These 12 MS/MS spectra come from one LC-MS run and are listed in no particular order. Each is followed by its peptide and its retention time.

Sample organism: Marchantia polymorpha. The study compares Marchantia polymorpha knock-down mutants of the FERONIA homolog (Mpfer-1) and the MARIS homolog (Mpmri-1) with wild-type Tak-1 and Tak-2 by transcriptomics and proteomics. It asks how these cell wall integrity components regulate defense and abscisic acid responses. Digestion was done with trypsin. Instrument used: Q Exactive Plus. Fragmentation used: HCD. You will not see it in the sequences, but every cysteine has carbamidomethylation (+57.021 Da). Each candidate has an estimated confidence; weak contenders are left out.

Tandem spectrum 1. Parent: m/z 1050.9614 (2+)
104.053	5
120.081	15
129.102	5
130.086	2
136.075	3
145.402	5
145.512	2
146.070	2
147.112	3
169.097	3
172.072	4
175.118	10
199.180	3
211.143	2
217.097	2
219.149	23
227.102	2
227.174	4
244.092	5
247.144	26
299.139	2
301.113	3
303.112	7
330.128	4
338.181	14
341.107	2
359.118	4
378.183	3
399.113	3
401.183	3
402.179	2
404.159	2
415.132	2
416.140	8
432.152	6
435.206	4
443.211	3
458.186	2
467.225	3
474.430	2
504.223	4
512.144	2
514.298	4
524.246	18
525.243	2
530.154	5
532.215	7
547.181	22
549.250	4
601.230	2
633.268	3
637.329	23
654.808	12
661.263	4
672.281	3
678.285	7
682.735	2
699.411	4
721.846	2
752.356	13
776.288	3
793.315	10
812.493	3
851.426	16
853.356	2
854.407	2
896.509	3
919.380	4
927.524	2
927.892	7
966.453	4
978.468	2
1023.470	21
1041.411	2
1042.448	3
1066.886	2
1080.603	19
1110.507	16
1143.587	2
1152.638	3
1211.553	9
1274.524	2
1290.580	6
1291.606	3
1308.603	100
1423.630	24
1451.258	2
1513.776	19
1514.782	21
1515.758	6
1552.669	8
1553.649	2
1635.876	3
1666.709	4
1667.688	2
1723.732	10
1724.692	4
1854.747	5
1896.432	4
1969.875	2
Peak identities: y(1) at 175.118; y(2) at 338.181; y(3) at 467.225; y(4) at 524.246; y(5) at 637.329; y(6) at 752.356; y(7) at 851.426; y(8) at 966.453; y(9) at 1023.470; y(10) at 1110.507; y(11) at 1211.553; y(12) at 1308.603; y(12) 2+ at 654.808; y(13) at 1423.630; y(14) at 1552.669; y(15) at 1666.709; y(16) at 1723.732; y(17) 2+ at 927.892; b(2) at 247.144; b(3) at 378.183; b(4) at 435.206; b(5) at 549.250; b(6) at 678.285; b(7) at 793.315; y(12)-H2O at 1290.580; y(16)-H2O 2+ at 853.356; y(17)-NH3 2+ at 919.380; b(5)-NH3 at 532.215; b(6)-NH3 at 661.263; b(7)-NH3 at 776.288; a(2) at 219.149; parent-NH3 2+ at 1042.448; int GN at 172.072; int NE at 244.092; int GNE at 301.113; int MGN at 303.112; int DVD at 330.128; int NED-H2O at 341.107; int NED at 359.118; int VMGN at 402.179; int GNED at 416.140; int MGNE at 432.152; int DVDL at 443.211; int PTSGD at 458.186; immonium M at 104.053; immonium F at 120.081; immonium Y at 136.075
Possible sequences: {"FVMGNEDPTSGDVDLGEYR": "firm, 99%"}
RT (min): 78.9

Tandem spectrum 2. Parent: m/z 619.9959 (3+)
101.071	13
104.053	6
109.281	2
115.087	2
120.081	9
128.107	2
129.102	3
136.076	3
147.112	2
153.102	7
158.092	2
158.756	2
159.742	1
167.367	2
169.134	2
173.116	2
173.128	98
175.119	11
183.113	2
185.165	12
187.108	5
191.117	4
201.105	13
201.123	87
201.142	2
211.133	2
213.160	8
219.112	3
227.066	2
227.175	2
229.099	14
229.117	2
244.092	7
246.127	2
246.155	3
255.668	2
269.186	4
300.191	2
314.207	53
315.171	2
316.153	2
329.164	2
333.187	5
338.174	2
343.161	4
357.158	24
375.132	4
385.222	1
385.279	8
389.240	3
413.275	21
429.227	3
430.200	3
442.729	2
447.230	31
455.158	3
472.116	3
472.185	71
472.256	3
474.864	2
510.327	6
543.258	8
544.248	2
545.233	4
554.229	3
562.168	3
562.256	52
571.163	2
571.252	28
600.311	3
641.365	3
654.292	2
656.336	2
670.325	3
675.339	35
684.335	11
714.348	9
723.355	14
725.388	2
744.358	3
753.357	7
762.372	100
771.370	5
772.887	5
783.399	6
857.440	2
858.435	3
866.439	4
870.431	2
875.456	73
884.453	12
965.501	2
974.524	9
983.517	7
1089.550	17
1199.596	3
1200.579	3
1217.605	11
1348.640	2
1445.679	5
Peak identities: y(1) at 175.119; y(2) at 246.155; y(3) at 333.187; y(4) at 447.230; y(5) at 562.256; y(6) at 675.339; y(6) 2+ at 338.174; y(7) at 762.372; y(8) at 875.456; y(9) at 974.524; y(10) at 1089.550; y(11) at 1217.605; y(12) at 1348.640; y(13) 2+ at 723.355; y(14) 2+ at 772.887; b(2) at 201.123; b(3) at 314.207; b(4) at 413.275; b(5) at 510.327; b(6) at 641.365; b(8) at 884.453; b(9) at 983.517; y(1)-NH3 at 158.092; y(4)-NH3 at 430.200; y(5)-H2O at 544.248; y(5)-NH3 at 545.233; y(6)-H2O 2+ at 329.164; y(7)-H2O at 744.358; y(8)-H2O at 857.440; y(8)-NH3 at 858.435; y(11)-H2O at 1199.596; y(11)-NH3 at 1200.579; y(13)-H2O 2+ at 714.348; b(2)-H2O at 183.113; b(8)-H2O at 866.439; b(9)-H2O at 965.501; a(2) at 173.128; a(4) at 385.279; int VI-CO at 185.165; int PM-CO at 201.105; int VI at 213.160; int PM at 229.099; int LD at 229.117; int QD at 244.092; int VLS at 300.191; int QDV at 343.161; int PMQ at 357.158; int MQD at 375.132; int PMQD at 472.185; int PMQDV at 571.252; int PMQDVL at 684.335; immonium Q at 101.071; immonium M at 104.053
Possible sequences: {"TVIVPMQDVLSLDNSAR": "firm, 99%"}
RT (min): 88.2

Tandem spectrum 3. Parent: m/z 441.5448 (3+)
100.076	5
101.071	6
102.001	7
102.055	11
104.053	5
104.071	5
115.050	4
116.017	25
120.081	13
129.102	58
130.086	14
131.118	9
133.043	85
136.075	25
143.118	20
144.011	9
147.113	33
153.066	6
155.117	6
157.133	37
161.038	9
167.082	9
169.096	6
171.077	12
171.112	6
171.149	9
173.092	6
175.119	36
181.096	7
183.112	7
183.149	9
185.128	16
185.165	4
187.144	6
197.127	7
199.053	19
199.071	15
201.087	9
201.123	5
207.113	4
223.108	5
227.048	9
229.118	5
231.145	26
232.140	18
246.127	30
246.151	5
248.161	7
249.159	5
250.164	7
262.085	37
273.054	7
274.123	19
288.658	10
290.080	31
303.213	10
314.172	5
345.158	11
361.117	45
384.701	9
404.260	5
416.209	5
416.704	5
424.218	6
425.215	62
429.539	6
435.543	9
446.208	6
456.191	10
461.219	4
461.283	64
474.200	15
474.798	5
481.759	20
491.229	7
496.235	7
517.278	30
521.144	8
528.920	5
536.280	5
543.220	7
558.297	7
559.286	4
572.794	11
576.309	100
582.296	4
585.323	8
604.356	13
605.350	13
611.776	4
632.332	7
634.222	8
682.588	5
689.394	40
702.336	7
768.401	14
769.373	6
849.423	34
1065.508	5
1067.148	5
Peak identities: y(1) at 175.119; y(2) at 303.213; y(3) at 404.260; y(4) at 461.283; y(4) 2+ at 231.145; y(5) at 576.309; y(5) 2+ at 288.658; y(6) at 689.394; y(7) at 849.423; y(7) 2+ at 425.215; y(8) 2+ at 481.759; y(9) 2+ at 517.278; b(2) at 290.080; b(3) at 361.117; b(4) at 474.200; y(5)-H2O at 558.297; y(5)-NH3 at 559.286; y(7)-H2O 2+ at 416.209; y(7)-NH3 2+ at 416.704; y(10)-H2O 2+ at 572.794; b(4)-H2O at 456.191; a(1) at 133.043; a(2) at 262.085; a(4) at 446.208; parent-H2O 3+ at 435.543; int AL-CO at 157.133; int EA-CO at 173.092; int AL at 185.128; int EA at 201.087; int ID-CO at 201.123; int ID at 229.118; int LC-CO at 246.127; int LC at 274.123; int EAL at 314.172; int ALC at 345.158; immonium E at 102.055
Possible sequences: {"CEALCIDGTKR": "firm, 99%"}
RT (min): 34.5

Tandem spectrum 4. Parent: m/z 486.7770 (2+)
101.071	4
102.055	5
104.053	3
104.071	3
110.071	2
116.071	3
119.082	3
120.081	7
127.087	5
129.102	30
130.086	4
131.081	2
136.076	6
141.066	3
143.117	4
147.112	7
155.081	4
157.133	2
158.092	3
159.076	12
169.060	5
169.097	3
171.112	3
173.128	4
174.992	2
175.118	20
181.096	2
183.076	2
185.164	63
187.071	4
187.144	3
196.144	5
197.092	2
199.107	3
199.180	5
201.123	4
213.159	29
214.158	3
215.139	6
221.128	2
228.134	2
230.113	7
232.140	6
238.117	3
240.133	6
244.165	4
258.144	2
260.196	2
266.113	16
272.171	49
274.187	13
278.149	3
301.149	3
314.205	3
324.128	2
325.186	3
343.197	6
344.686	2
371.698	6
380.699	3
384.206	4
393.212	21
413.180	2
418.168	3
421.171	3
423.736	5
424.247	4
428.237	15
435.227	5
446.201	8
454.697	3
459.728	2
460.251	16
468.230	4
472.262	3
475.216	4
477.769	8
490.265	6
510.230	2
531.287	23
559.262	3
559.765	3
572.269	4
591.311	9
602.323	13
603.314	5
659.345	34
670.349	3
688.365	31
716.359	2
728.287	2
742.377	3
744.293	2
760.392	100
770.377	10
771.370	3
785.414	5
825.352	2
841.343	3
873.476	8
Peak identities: y(1) at 175.118; y(2) at 274.187; y(4) at 460.251; y(5) at 531.287; y(6) at 602.323; y(7) at 659.345; y(8) at 760.392; y(8) 2+ at 380.699; y(9) at 873.476; b(2) at 213.159; b(3) at 314.205; y(1)-NH3 at 158.092; y(8)-H2O at 742.377; y(8)-H2O 2+ at 371.698; y(9)-H2O 2+ at 428.237; a(2) at 185.164; parent-H2O 2+ at 477.769; int TG-CO at 131.081; int TG-H2O at 141.066; int TG at 159.076; int GE-H2O at 169.060; int GE at 187.071; int LT-CO at 187.144; int LT at 215.139; int TGA at 230.113; int TGAA at 301.149; int LTGA at 343.197; immonium E at 102.055
Possible sequences: {"VLTGAAGEVR": "firm, 99%"}
RT (min): 31.9

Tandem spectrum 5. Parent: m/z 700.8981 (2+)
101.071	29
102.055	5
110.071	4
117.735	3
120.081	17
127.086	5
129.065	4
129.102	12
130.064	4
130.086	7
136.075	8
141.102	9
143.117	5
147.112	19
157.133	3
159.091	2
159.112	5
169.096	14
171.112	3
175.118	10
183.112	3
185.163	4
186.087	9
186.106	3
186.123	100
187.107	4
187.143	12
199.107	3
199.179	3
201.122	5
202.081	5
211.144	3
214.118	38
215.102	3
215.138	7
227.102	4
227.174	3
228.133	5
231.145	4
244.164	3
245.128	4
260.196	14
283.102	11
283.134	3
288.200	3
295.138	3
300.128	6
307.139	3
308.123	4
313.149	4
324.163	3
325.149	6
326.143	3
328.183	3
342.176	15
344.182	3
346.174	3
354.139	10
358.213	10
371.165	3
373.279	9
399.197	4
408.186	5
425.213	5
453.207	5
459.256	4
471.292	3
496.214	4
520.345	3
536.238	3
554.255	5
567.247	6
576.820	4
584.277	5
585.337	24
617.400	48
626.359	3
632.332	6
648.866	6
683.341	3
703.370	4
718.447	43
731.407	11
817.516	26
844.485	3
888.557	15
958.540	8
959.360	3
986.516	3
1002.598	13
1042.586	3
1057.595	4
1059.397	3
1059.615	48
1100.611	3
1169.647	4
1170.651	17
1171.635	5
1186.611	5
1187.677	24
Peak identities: y(1) at 147.112; y(2) at 260.196; y(3) at 373.279; y(4) at 520.345; y(5) at 617.400; y(6) at 718.447; y(7) at 817.516; y(8) at 888.557; y(9) at 1002.598; y(10) at 1059.615; y(11) at 1187.677; b(2) at 214.118; b(3) at 342.176; b(4) at 399.197; b(6) at 584.277; b(7) at 683.341; y(1)-H2O at 129.102; y(1)-NH3 at 130.086; y(10)-NH3 at 1042.586; y(11)-NH3 at 1170.651; y(11)-H2O 2+ at 585.337; b(3)-H2O at 324.163; b(3)-NH3 at 325.149; b(5)-NH3 at 496.214; b(6)-NH3 at 567.247; a(2) at 186.123; int AV-CO at 143.117; int AV at 171.112; int VT-H2O at 183.112; int QG at 186.087; int TP at 199.107; int LL-CO at 199.179; int VT at 201.122; int LL at 227.174; int VQ at 228.133; int PF at 245.128; int QGN at 300.128; int TPF at 346.174; int PFL at 358.213; int QGNA at 371.165; int TPFL at 459.256; int PFLL at 471.292; immonium Q at 101.071; immonium F at 120.081
Possible sequences: {"NVQGNAVTPFLLK": "firm, 99%"}
RT (min): 79.1

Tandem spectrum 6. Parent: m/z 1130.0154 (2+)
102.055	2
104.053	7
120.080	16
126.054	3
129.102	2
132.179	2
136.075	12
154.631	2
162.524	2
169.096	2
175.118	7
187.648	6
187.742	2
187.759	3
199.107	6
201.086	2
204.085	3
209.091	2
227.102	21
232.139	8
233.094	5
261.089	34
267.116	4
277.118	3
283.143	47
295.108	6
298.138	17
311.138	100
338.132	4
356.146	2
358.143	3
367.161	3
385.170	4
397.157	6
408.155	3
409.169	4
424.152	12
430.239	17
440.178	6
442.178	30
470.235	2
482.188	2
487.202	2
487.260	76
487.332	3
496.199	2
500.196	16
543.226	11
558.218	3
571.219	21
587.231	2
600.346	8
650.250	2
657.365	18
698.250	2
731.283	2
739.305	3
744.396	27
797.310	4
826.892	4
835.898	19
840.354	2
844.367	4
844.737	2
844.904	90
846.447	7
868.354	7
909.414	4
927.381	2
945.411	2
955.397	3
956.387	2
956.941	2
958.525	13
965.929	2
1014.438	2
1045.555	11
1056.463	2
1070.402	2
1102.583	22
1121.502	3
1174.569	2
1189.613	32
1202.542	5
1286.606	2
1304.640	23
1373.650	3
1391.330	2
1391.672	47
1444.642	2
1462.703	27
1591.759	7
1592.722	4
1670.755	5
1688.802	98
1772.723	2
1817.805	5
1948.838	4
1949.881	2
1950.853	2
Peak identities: y(1) at 175.118; y(2) at 232.139; y(4) at 430.239; y(5) at 487.260; y(6) at 600.346; y(7) at 657.365; y(8) at 744.396; y(10) at 958.525; y(11) at 1045.555; y(12) at 1102.583; y(13) at 1189.613; y(14) at 1304.640; y(15) at 1391.672; y(16) at 1462.703; y(17) at 1591.759; y(18) at 1688.802; y(18) 2+ at 844.904; b(2) at 311.138; b(3) at 442.178; b(4) at 571.219; b(6) at 797.310; b(7) at 868.354; b(9) at 1070.402; y(5)-NH3 at 470.235; y(15)-H2O at 1373.650; y(18)-H2O 2+ at 835.898; a(2) at 283.143; a(4) at 543.226; a(7) at 840.354; parent-NH3 2+ at 1121.502; int PT at 199.107; int EA at 201.086; int EP-H2O at 209.091; int EP at 227.102; int ME-CO at 233.094; int ME at 261.089; int YM-CO at 267.116; int YM at 295.108; int PEA at 298.138; int EPE-H2O at 338.132; int EPE at 356.146; int MEP at 358.143; int PEAS at 385.170; int YME at 424.152; int PEASD at 500.196; int PEASDS at 587.231; immonium E at 102.055; immonium M at 104.053; immonium F at 120.080; immonium Y at 136.075
Possible sequences: {"FYMEPEASDSGSLTSGIGPTGR": "firm, 99%"}
RT (min): 79.1

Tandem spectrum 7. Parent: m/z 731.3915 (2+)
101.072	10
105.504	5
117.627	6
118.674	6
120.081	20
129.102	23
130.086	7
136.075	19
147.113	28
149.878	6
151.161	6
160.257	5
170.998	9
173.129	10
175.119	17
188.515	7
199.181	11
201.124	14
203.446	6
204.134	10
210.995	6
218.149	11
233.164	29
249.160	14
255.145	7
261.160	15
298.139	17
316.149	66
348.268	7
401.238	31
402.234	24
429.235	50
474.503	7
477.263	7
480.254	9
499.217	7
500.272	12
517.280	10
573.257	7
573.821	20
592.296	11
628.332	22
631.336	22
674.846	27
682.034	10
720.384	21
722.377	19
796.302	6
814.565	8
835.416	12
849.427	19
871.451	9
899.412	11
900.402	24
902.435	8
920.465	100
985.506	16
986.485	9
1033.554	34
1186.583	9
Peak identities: y(1) at 147.113; y(2) at 218.149; y(5) at 477.263; y(6) at 592.296; y(7) at 720.384; y(8) at 849.427; y(9) at 920.465; y(10) at 1033.554; y(10) 2+ at 517.280; y(11) 2+ at 573.821; y(12) 2+ at 631.336; y(13) 2+ at 674.846; b(2) at 201.124; b(3) at 316.149; b(4) at 429.235; b(9) at 985.506; y(1)-H2O at 129.102; y(1)-NH3 at 130.086; b(3)-H2O at 298.139; a(2) at 173.129; a(4) at 401.238; parent-H2O 2+ at 722.377
Possible sequences: {"ISDLIAEKDATSAK": "firm, 99%"}
RT (min): 42.8

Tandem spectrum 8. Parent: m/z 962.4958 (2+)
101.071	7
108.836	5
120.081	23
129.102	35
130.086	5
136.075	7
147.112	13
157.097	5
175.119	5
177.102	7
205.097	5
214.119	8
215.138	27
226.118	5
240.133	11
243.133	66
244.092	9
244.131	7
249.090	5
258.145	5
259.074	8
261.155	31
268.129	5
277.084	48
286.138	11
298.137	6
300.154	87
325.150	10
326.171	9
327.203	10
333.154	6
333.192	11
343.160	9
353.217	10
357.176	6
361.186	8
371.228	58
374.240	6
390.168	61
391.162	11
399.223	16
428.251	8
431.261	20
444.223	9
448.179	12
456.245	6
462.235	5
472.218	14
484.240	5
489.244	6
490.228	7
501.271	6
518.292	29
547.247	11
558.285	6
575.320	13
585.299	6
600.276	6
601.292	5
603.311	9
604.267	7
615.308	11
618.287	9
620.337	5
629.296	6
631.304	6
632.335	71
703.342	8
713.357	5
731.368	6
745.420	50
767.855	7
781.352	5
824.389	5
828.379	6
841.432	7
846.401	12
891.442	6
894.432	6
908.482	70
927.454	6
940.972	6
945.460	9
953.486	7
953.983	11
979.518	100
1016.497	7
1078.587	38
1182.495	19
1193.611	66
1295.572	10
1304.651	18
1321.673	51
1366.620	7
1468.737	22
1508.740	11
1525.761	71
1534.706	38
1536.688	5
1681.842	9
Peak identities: y(1) at 147.112; y(2) at 261.155; y(3) at 374.240; y(4) at 431.261; y(5) at 518.292; y(6) at 632.335; y(7) at 745.420; y(8) at 908.482; y(9) at 979.518; y(10) at 1078.587; y(11) at 1193.611; y(12) at 1321.673; y(13) at 1468.737; y(14) at 1525.761; y(16) at 1681.842; y(16) 2+ at 841.432; b(2) at 243.133; b(3) at 300.154; b(4) at 399.223; b(5) at 456.245; b(6) at 603.311; b(7) at 731.368; b(8) at 846.401; b(9) at 945.460; b(10) at 1016.497; y(1)-H2O at 129.102; y(1)-NH3 at 130.086; y(2)-NH3 at 244.131; y(6)-NH3 at 615.308; y(12)-NH3 at 1304.651; y(14)-NH3 at 1508.740; b(6)-H2O at 585.299; b(7)-H2O at 713.357; b(8)-H2O at 828.379; b(9)-H2O at 927.454; a(2) at 215.138; a(4) at 371.228; a(5) at 428.251; a(6) at 575.320; parent-H2O 2+ at 953.486; parent-NH3 2+ at 953.983; int GV at 157.097; int GF-CO at 177.102; int GF at 205.097; int GVG at 214.119; int SGL-H2O at 240.133; int QD at 244.092; int SGL at 258.145; int EGV-H2O at 268.129; int EGV at 286.138; int GFQ at 333.154; int QDV at 343.160; int GVGF at 361.186; int FQD at 391.162; int GFQD at 448.179; int AYIN at 462.235; int FQDV at 490.228; immonium Q at 101.071; immonium F at 120.081; immonium Y at 136.075
Possible sequences: {"LEGVGFQDVAYINSGLNK": "firm, 99%"}
RT (min): 84.7

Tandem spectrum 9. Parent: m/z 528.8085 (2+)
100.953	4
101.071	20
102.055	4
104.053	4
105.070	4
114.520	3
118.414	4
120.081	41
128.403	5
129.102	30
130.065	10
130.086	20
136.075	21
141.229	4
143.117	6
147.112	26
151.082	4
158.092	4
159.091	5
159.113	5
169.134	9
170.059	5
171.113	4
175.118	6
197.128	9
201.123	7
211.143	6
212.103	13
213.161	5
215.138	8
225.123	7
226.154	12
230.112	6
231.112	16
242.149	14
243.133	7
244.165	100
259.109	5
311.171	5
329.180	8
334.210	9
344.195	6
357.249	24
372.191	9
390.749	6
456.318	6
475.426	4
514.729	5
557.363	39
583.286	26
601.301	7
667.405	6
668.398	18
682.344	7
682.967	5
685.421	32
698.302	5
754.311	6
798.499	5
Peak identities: y(1) at 147.112; y(2) at 244.165; y(3) at 357.249; y(4) at 456.318; y(5) at 557.363; y(6) at 685.421; y(7) at 798.499; b(2) at 259.109; b(3) at 372.191; b(5) at 601.301; y(1)-H2O at 129.102; y(1)-NH3 at 130.086; y(2)-H2O at 226.154; y(6)-H2O at 667.405; y(6)-NH3 at 668.398; y(6)-H2O 2+ at 334.210; y(7)-H2O 2+ at 390.749; b(5)-H2O at 583.286; a(2) at 231.112; a(3) at 344.195; int TV at 201.123; int LP at 211.143; int QT-H2O at 212.103; int VL at 213.161; int QT at 230.112; int IQ at 242.149; int QTV-H2O at 311.171; int QTV at 329.180; immonium Q at 101.071; immonium F at 120.081
Possible sequences: {"[-17.0265]-QFIQTVLPK": "firm, 99%"}
RT (min): 87.6

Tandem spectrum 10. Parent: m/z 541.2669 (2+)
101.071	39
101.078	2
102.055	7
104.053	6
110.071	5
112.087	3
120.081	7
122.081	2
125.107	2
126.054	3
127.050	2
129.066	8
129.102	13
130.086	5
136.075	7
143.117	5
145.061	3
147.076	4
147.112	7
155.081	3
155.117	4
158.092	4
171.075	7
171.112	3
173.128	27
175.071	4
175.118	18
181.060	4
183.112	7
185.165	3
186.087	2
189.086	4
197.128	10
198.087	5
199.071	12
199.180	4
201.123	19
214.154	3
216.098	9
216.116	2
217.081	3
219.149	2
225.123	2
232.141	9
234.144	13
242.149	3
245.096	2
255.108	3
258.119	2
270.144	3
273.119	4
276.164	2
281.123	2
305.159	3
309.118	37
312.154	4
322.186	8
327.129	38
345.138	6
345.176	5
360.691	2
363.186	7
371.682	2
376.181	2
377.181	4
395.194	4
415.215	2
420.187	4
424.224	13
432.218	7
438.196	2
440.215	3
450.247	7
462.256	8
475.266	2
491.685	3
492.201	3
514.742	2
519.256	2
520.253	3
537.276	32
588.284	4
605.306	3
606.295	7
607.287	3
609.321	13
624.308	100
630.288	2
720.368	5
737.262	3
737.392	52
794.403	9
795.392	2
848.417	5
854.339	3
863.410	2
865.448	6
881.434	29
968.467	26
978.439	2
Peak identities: y(1) at 175.118; y(2) at 322.186; y(3) at 450.247; y(4) at 537.276; y(5) at 624.308; y(6) at 737.392; y(7) at 865.448; b(2) at 217.081; b(3) at 345.138; y(1)-NH3 at 158.092; y(2)-NH3 at 305.159; y(4)-NH3 at 520.253; y(5)-H2O at 606.295; y(5)-NH3 at 607.287; y(6)-NH3 at 720.368; y(7)-NH3 at 848.417; y(7)-H2O 2+ at 424.224; b(2)-H2O at 199.071; b(3)-H2O at 327.129; b(4)-H2O at 440.215; a(1) at 102.055; a(2) at 189.086; int SS-CO at 147.076; int LS-CO at 173.128; int SS at 175.071; int LS-H2O at 183.112; int SQ-H2O at 198.087; int LS at 201.123; int QL-CO at 214.154; int SQ at 216.098; int QL at 242.149; immonium Q at 101.071; immonium R-NH3 at 112.087; immonium F at 120.081
Possible sequences: {"ESQLSSQFR": "firm, 99%"}
RT (min): 36.6

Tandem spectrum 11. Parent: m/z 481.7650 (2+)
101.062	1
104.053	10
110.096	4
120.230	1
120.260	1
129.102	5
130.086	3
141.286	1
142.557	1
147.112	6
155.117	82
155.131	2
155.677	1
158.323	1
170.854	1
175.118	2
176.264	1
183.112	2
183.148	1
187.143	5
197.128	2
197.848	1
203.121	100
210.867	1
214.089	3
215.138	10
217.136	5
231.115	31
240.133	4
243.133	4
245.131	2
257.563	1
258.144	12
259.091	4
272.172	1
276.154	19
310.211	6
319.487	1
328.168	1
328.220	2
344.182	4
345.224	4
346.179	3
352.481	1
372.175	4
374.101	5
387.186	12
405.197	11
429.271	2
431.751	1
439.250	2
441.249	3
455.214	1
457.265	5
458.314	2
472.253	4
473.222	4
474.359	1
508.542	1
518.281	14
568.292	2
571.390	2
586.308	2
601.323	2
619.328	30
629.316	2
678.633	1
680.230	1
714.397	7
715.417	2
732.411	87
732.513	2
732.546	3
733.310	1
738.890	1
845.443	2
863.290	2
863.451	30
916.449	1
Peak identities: y(1) at 147.112; y(2) at 276.154; y(3) at 405.197; y(4) at 518.281; y(5) at 619.328; y(6) at 732.411; y(7) at 863.451; b(2) at 231.115; y(1)-H2O at 129.102; y(1)-NH3 at 130.086; y(2)-H2O at 258.144; y(3)-H2O at 387.186; y(5)-H2O at 601.323; y(6)-H2O at 714.397; y(7)-H2O at 845.443; a(2) at 203.121; int LT-CO at 187.143; int LT-H2O at 197.128; int LT at 215.138; int ML-CO at 217.136; int LE at 243.133; int ML at 245.131; int EE at 259.091; int LTL-H2O at 310.211; int MLT-H2O at 328.168; int LTL at 328.220; int TLE at 344.182; int MLT at 346.179; int LEE at 372.175; int LTLE at 457.265; int TLEE at 473.222; immonium M at 104.053
Possible sequences: {"VMLTLEEK": "firm, 99%"}
RT (min): 55.6

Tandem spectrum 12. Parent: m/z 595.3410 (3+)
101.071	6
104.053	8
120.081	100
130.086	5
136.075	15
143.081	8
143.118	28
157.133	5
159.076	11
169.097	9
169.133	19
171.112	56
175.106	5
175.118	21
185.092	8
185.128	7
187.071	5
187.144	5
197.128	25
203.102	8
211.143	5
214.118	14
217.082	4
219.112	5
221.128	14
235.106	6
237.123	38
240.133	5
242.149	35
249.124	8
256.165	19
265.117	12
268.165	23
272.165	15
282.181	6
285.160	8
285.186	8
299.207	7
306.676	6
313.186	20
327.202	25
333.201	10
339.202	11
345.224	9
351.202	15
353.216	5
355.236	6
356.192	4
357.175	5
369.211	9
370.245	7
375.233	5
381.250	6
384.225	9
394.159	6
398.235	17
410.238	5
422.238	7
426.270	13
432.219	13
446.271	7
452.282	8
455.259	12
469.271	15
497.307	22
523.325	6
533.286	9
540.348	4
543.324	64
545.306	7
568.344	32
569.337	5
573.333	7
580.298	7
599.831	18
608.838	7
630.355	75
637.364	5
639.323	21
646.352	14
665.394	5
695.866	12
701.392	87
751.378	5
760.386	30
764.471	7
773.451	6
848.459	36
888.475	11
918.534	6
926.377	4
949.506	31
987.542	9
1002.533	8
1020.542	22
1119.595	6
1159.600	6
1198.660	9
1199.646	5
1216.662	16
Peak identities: y(1) at 175.118; y(3) at 345.224; y(4) at 446.271; y(5) at 543.324; y(5) 2+ at 272.165; y(6) at 630.355; y(7) at 701.392; y(7) 2+ at 351.202; y(8) at 848.459; y(9) at 949.506; y(10) at 1020.542; y(12) at 1216.662; y(12) 2+ at 608.838; b(2) at 171.112; b(3) at 242.149; b(4) at 313.186; b(5) at 426.270; b(6) at 497.307; b(7) at 568.344; b(8) at 665.394; b(9) at 764.471; y(6)-H2O 2+ at 306.676; y(10)-H2O at 1002.533; y(12)-H2O at 1198.660; y(12)-NH3 at 1199.646; y(12)-H2O 2+ at 599.831; b(11)-H2O at 918.534; a(2) at 143.118; a(7) at 540.348; int AA at 143.081; int AL-CO at 157.133; int AS at 159.076; int AP at 169.097; int PV-CO at 169.133; int SP at 185.092; int AL at 185.128; int PV at 197.128; int AAA at 214.118; int FA at 219.112; int TF-CO at 221.128; int AAP at 240.133; int TF at 249.124; int AAL at 256.165; int APV at 268.165; int AAAL at 327.202; int AAPV at 339.202; int LAAP at 353.216; int ASPT at 357.175; int PVAT at 369.211; immonium F at 120.081
Possible sequences: {"VAAALAAPVATFASPTAVR": "firm, 99%"}
RT (min): 82.3